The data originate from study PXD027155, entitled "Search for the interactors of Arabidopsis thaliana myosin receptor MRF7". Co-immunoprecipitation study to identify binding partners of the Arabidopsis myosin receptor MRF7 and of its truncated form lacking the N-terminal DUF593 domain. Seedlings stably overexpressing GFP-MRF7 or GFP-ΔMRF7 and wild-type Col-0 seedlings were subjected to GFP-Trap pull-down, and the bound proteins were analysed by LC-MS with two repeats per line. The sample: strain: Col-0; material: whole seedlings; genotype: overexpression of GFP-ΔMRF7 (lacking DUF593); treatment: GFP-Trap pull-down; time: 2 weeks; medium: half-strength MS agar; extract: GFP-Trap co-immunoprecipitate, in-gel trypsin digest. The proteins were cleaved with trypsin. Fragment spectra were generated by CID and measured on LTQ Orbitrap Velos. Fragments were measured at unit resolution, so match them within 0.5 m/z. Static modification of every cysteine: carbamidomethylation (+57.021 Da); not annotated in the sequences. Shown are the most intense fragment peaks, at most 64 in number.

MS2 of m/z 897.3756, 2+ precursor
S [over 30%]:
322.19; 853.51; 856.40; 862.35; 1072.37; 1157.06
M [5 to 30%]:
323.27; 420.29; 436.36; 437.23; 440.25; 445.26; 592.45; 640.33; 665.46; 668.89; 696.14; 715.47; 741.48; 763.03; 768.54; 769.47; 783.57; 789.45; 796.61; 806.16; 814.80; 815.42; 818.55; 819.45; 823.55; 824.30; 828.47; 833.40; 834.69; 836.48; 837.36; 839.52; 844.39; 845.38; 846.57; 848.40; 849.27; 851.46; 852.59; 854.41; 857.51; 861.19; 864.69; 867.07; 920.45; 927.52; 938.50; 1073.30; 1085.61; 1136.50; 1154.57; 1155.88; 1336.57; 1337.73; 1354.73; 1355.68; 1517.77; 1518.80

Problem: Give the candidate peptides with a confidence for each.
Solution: {"YTGGASGDSAASESLYEE": 0.99}

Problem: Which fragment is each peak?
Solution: b3 = 322.19 | y3 = 440.25 | y5 = 640.33 | y6 = 769.47 | y7 = 856.40 | y7 M+1 = 857.51 | b11-H2O = 920.45 | y8 = 927.52 | b11 = 938.50 | y10 = 1085.61 | b13-H2O = 1136.50 | b13 = 1154.57 | b15 = 1354.73 | b15 M+1 = 1355.68 | b16 = 1517.77 | b16 M+1 = 1518.80